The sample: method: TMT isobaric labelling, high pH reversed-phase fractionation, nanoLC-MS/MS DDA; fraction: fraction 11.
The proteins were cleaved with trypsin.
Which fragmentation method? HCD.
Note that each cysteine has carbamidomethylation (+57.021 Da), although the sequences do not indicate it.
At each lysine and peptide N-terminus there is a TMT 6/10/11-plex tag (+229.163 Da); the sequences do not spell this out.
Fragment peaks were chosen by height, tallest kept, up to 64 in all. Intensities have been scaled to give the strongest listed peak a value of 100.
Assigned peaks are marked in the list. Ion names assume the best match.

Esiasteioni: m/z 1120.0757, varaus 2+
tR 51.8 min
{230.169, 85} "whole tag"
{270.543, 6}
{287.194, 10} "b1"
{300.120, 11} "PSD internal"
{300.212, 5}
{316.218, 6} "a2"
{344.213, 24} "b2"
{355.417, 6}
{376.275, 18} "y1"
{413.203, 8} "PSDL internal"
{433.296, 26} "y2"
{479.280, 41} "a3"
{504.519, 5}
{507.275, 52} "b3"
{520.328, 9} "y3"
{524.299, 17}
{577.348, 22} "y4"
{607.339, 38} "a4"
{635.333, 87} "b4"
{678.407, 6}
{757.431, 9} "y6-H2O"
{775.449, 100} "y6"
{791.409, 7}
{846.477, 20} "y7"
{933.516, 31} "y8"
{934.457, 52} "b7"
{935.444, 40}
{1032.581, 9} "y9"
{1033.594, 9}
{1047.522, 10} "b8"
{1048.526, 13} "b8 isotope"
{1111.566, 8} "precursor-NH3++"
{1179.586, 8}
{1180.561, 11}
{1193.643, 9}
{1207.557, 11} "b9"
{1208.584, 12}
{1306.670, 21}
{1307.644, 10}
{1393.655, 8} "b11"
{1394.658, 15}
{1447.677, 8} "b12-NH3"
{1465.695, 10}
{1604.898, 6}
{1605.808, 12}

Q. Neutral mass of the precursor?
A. Neutral mass = 2 × (m/z − 1.00728) = 2238.137 Da.

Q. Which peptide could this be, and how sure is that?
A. GGYQPSDLCVSAPTGSGK - 99%

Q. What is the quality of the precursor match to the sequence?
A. Since the calculated m/z is 1120.0751, the error works out to +0.5 ppm.

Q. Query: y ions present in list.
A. y1, y2, y3, y4, y6, y7, y8 and y9.

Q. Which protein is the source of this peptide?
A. ATP-dependent RNA helicase DDX51 (Ddx51, Q6P9R1, Mus musculus), residues 217 to 234.

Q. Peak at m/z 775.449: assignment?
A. The m/z 775.449 peak is y6, meaning the last 6 residues (PTGSGK), charge 1+.